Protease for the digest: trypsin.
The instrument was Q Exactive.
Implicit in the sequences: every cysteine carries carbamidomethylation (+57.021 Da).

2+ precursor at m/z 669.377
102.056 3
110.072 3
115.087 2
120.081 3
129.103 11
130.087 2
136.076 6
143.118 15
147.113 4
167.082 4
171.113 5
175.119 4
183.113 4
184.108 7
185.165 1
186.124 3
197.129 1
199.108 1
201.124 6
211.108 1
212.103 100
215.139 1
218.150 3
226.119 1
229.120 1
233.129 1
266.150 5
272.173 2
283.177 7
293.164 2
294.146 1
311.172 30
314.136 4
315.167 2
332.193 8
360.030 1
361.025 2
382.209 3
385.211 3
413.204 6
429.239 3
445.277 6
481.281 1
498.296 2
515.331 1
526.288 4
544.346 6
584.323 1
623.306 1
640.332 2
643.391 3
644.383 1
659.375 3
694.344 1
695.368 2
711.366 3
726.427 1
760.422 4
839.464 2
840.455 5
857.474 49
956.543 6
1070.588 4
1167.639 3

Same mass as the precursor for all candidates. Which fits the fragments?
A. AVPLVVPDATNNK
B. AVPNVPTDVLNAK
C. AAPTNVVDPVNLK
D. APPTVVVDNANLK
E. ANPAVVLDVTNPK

Answer: B
Series b and y, matched ions: 5 for A, 16 for B, 1 for C, 3 for D and 1 for E.

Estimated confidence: high, 99%
Marked peaks: y1-H2O (129.103), y1-NH3 (130.087), a2 (143.118), y1 (147.113), b2 (171.113), y2-NH3 (201.124), y2 (218.150), internal-VPN (311.172), internal-PTD (314.136), y3-NH3 (315.167), y3 (332.193), b4 (382.209), internal-VPTD (413.204), y8^2+ (429.239), y4 (445.277), b5 (481.281), internal-PTDVL (526.288), y5 (544.346), y11^2+ (584.323), internal-PTDVLN (640.332), y6 (659.375), y7 (760.422), y8-H2O (839.464), y8-NH3 (840.455), y8 (857.474), y9 (956.543), y10 (1070.588), y11 (1167.639)